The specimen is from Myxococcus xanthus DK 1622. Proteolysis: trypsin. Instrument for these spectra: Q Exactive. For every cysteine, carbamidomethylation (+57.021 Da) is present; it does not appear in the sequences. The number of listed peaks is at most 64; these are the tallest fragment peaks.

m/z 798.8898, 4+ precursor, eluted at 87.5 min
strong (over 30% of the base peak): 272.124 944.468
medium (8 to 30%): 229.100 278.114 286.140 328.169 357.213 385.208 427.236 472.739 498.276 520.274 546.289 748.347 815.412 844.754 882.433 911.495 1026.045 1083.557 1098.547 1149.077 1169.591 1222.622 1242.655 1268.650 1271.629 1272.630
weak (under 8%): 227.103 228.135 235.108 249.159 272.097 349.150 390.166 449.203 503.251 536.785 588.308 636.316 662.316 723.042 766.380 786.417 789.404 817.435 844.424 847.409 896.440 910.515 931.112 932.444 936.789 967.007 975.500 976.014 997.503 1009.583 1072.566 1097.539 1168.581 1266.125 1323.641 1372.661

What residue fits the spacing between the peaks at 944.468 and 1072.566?
Delta = 128.098; match: lysine (K) (residue mass 128.095).

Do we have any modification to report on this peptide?
No, none to report.

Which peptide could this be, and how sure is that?
VGDLYNSFMDTQHIESLGLKPVSDELER (prob. 90%)

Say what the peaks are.
944.47 y8
272.12 b3
357.21 a4
1083.56 y19²⁺
1149.08 y20²⁺
911.50 y16²⁺
472.74 y8²⁺
748.35 y6
286.14 internal-GDL
815.41 y21³⁺
882.43 y23³⁺
1222.62 y21²⁺
278.11 internal-YN
385.21 b4
844.75 b23³⁺
546.29 y4
1026.05 y18²⁺
536.79 y9²⁺
1072.57 y9
936.79 y24³⁺
847.41 y7
766.38 y20³⁺
1266.13 y22²⁺
449.20 internal-GDLY
786.42 y14²⁺
349.15 internal-NSF
967.01 y17-NH3²⁺
235.11 internal-SF
844.42 y22³⁺
662.32 b6

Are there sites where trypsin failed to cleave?
There are none.

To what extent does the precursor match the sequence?
Error in ppm: -4.5 (calculated m/z 798.8934).

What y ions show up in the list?
y4, y6, y7, y8, y9, y14, y16, y18, y19, y20, y21, y22, y23 and y24.